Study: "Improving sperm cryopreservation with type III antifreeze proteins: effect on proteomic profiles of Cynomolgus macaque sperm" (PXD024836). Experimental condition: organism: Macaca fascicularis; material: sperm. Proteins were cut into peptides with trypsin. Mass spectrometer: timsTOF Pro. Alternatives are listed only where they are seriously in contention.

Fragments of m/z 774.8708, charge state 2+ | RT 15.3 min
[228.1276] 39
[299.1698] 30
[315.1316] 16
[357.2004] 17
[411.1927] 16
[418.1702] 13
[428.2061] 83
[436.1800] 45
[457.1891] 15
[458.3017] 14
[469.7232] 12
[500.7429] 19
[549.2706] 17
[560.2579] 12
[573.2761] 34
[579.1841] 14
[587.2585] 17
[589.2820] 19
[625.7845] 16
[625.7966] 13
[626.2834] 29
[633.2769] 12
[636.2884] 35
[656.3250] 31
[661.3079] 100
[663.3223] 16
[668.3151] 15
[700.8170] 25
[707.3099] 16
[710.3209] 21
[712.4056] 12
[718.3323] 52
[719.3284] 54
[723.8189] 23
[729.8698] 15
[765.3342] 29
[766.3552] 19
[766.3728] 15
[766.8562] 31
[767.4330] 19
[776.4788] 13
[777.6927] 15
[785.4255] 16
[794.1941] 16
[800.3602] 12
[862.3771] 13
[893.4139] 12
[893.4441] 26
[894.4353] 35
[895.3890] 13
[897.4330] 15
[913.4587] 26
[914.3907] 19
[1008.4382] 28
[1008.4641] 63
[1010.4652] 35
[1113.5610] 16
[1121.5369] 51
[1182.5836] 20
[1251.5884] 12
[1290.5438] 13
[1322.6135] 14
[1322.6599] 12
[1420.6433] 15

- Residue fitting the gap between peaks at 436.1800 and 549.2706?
  Gap of 113.0906 observed, consistent with residue mass 113.0841 for leucine or isoleucine (L/I).

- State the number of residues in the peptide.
  Number of residues: 13.

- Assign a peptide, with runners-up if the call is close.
  - INAEIDKESLC(+57.02)EK (confidence 99%)

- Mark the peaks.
  228.1276: b2+, 299.1698: b3+, 411.1927: b4-NH3+, 418.1702: y3-H2O+, 428.2061: b4+, 436.1800: y3+, 500.7429: b9++, 549.2706: y4+, 625.7966: y10++, 636.2884: y5+, 656.3250: b6+, 661.3079: y11++, 718.3323: y12++, 765.3342: y6+, 766.3728: p-NH3++, 893.4441: y7+, 913.4587: b8+, 1008.4641: y8+, 1113.5610: b10+, 1121.5369: y9+

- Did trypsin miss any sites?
  1, located after K7.

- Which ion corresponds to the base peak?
  m/z 661.3079 is labelled y11++, which refers to the last 11 residues (AEIDKESLCEK), charge 2+.

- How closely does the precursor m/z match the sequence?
  Using the theoretical m/z of 774.8823, one obtains an error of -14.9 ppm.

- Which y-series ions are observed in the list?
  y3, y4, y5, y6, y7, y8, y9, y10, y11 and y12.